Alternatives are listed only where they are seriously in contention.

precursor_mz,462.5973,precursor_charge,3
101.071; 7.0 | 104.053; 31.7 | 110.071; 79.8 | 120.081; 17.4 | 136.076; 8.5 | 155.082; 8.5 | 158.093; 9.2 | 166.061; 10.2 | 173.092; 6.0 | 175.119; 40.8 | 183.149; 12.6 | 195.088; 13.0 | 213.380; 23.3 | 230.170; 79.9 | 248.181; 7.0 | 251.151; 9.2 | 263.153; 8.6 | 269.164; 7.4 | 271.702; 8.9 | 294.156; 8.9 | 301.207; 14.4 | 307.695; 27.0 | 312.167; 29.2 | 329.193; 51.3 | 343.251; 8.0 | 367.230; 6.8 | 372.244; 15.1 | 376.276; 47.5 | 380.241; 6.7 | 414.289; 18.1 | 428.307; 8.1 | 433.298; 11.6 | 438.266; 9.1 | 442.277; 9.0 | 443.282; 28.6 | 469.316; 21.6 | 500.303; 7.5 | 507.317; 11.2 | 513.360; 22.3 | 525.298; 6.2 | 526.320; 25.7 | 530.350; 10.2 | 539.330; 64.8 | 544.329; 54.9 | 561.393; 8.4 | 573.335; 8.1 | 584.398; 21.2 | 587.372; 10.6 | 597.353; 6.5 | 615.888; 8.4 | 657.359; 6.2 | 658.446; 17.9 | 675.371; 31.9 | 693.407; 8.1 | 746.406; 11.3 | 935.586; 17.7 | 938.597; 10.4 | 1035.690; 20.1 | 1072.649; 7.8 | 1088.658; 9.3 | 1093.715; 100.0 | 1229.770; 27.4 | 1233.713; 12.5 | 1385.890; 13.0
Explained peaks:
* 175.119 = y1 +R
* 329.193 = y3 +PG
* 442.277 = y4 +L
* 539.330 = y5 +P
* 301.207 = b1 +(+229.16)-A
* 372.244 = b2 +A
* 443.282 = b3 +A
* 544.329 = b4 +T
* 675.371 = b5 +M
* 746.406 = b6 +A
* 158.093 = y1-NH3
* 312.167 = y3-NH3
* 693.407 = y7-H2O
* 526.320 = b4-H2O
* 657.359 = b5-H2O
* 104.053 = M immonium
* 230.170 = cleaved tag
Best hit: (+229.16)-AAATMATPLPGR
Confidence in the match: almost certain, 99%
Mods: a TMT 6/10/11-plex tag on the N-terminus
Calculated mass: 1384.7700 Da
Precursor mass error: +0.1 ppm
Share of listed intensity explained: 40%
Bonds covered: 10 of 11
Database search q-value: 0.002
Protein match: Lamin-B2 (LMNB2, Q03252)
Residues: 17-28
Organism: Homo sapiens
Precursor neutral mass: 1384.770 Da
Residues the ladder does not order: P10-G11

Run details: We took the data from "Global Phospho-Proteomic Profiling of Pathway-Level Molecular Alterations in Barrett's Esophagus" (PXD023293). Sample organism: Homo sapiens. The digest was prepared with trypsin. The mass spectrometer was Q Exactive HF-X. Fragments with a clear isotope pattern were recalculated as singly charged ions.